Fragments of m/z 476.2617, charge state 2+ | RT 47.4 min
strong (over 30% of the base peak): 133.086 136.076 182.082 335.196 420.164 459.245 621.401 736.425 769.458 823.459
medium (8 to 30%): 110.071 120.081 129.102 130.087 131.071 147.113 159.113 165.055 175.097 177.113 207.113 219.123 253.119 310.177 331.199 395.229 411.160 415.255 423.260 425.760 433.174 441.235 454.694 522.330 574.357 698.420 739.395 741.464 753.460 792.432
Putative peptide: GASDVVLYK
Estimated confidence: 99%
Modifications: none
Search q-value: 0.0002
Precursor neutral mass: 950.509 Da
Explained peaks: [(147.113, "y1"), (310.177, "y2"), (423.260, "y3"), (522.330, "y4"), (621.401, "y5"), (736.425, "y6"), (823.459, "y7"), (129.102, "y1-H2O"), (130.087, "y1-NH3"), (136.076, "Imm-Y")]

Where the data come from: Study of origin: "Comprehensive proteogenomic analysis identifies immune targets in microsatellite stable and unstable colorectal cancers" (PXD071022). Sample species: Homo sapiens. The sample: material: primary tumor tissue (colon); clinical group: colorectal adenocarcinoma; extract: HLA class I peptides (W6/32 immunoprecipitation). Data were acquired on peptides that had not been treated with a protease. The instrument used was Orbitrap Ascend.